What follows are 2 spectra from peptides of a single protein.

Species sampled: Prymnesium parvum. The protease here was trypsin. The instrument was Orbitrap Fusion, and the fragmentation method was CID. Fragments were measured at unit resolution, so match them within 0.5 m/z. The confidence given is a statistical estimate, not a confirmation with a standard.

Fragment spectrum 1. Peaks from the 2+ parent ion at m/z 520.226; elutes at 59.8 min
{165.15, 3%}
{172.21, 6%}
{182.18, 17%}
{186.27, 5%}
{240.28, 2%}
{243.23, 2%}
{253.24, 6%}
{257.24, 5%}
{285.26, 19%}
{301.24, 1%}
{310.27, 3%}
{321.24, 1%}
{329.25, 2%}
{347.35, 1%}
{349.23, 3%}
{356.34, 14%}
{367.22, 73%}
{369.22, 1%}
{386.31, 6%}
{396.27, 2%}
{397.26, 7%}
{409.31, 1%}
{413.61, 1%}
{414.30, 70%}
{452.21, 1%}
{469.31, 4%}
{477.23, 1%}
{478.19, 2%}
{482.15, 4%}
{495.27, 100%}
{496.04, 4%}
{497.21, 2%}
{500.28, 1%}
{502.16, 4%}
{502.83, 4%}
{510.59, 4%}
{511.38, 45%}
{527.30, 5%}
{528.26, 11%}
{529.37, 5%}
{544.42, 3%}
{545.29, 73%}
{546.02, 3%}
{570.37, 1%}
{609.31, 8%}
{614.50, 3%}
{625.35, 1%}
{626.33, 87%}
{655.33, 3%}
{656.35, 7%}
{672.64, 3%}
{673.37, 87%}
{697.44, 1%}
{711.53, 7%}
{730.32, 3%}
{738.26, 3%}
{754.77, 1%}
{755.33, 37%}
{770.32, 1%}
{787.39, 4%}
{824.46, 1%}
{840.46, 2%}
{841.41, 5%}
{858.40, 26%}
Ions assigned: 495.27: y5 | 626.33: y6 | 673.37: b6 | 367.22: y4 | 545.29: b5 | 414.30: b4 | 511.38: precursor-H2O++ | 755.33: y7 | 858.40: b9 | 285.26: b3 | 182.18: y1 | 528.26: b5-NH3 | 609.31: y6-NH3 | 656.35: b6-NH3 | 397.26: b4-NH3 | 172.21: b2 | 386.31: a4 | 253.24: y2 | 257.24: a3 | 527.30: b5-H2O | 529.37: b5-NH3 isotope | 841.41: b9-NH3 | 787.39: b8 | 730.32: b7 | 738.26: y7-NH3 | 165.15: y1-NH3 | 349.23: y4-H2O | 310.27: y3 | 655.33: b6-H2O | 396.27: b4-H2O
Peptide: GNIEMQGGAY
Confidence: 99%
Could also be: none in contention

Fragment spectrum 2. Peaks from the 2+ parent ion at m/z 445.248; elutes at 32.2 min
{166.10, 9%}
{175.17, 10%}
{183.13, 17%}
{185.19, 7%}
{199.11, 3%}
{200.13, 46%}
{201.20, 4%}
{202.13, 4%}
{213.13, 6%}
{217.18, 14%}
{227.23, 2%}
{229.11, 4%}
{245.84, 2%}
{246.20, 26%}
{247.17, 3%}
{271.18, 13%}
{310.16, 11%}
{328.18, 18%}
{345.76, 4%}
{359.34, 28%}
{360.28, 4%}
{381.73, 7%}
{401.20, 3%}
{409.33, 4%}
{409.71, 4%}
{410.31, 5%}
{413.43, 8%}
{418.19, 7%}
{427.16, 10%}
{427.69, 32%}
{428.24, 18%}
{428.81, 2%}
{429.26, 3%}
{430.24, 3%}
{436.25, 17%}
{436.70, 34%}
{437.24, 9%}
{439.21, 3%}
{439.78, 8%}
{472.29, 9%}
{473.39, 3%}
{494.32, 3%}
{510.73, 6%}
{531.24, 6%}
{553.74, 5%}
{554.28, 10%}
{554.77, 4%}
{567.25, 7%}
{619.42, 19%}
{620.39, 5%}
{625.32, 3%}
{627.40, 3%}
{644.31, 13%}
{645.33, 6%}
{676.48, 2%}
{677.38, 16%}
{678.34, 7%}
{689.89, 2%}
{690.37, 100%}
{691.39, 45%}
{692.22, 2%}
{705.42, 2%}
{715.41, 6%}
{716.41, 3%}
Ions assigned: 690.37: y6 | 200.13: b2 | 691.39: y6 isotope | 436.70: precursor-H2O++ | 359.34: y3 | 246.20: y2 | 619.42: y5 | 183.13: b2-NH3 | 644.31: b6 | 271.18: b3 | 310.16: y5++ | 175.17: y1 | 472.29: y4 | 418.19: b4 | 531.24: b5 | 715.41: b7 | 645.33: b6 isotope | 620.39: y5 isotope | 360.28: y3 isotope | 401.20: b4-NH3 | 473.39: y4 isotope | 627.40: b6-NH3 | 716.41: b7 isotope
Peptide: AQAM(+15.99)LLAR
Confidence: 99%
Could also be: none in contention

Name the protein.
fructose-bisphosphate aldolase (AB1Y20_017193, A0AB34IAX9).

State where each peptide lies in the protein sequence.
AQAMLLAR (341-348), GNIEMQGGAY (372-381).

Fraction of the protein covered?
5% of the protein: 18 of 381 residues.